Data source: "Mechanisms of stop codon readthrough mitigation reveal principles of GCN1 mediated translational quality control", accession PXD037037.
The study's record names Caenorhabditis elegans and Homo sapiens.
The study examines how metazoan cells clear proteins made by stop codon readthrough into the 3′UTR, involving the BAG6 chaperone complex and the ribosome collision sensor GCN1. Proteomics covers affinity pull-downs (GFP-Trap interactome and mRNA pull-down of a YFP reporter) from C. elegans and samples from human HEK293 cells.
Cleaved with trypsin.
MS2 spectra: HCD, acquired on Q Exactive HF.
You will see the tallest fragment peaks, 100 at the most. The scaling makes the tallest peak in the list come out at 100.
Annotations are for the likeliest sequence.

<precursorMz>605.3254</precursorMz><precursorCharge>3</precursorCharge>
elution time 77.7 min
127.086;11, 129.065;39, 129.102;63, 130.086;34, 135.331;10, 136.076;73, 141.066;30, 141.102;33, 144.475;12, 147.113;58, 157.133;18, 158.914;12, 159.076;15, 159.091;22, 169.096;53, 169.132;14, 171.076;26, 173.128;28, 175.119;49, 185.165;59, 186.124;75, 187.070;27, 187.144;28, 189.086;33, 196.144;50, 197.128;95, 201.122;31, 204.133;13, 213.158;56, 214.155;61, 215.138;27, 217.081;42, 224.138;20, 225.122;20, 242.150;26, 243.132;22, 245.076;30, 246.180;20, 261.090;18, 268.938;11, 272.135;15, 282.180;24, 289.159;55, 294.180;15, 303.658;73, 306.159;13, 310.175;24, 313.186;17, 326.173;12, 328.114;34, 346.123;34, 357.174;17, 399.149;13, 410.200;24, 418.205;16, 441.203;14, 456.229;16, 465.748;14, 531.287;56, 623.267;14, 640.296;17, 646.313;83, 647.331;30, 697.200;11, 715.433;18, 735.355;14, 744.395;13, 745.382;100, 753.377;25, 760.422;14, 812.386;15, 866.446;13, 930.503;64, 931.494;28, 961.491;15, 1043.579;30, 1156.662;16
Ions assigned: 175.12 (y1 +R) | 289.16 (y2 +N) | 418.21 (y3 +E) | 531.29 (y4 +L) | 646.31 (y5 +D) | 745.38 (y6 +V) | 930.50 (y7 +K(cam)) | 465.75 (y7++) | 1043.58 (y8 +L) | 1156.66 (y9 +L) | 242.15 (b2 +QL) | 313.19 (b3 +A) | 272.14 (y2-NH3) | 224.14 (b2-H2O) | 225.12 (b2-NH3) | 410.20 (b4-H2O) | 640.30 (b6-H2O) | 753.38 (b7-H2O) | 214.16 (a2) | 328.11 (int(DET-H2O)) | 346.12 (int(DET)) | 357.17 (int(LEN))
Top candidate: QLADETLLK(cam)VDLENR [probable]
Error: -2.1 ppm
Intensity explained: 33%
Cleavages seen: 11 of 14
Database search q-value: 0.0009
Protein match: Lamin-B1 (LMNB1, P20700)
Residues: 183-197
Species: Homo sapiens